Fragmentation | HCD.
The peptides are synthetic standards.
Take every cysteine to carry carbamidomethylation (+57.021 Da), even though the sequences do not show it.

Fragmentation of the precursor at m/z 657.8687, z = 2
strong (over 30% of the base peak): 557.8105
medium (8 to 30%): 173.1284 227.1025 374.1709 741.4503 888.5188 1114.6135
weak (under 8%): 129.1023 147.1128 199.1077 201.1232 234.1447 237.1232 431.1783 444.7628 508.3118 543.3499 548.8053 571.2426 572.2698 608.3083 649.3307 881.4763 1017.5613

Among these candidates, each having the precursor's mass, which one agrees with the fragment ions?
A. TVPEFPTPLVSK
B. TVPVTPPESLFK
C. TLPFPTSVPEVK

Which one? A, TVPEFPTPLVSK.

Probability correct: 99%
Peak labels:
147.1128,y1
234.1447,y2
543.3499,y5
741.4503,y7
888.5188,y8
444.7628,y8++
1017.5613,y9
1114.6135,y10
557.8105,y10++
201.1232,b2
129.1023,y1-H2O
548.8053,y10-H2O++
173.1284,a2
199.1077,internal-PT
227.1025,internal-PE
374.1709,internal-PEF
508.3118,internal-PTPLV
572.2698,internal-PEFPT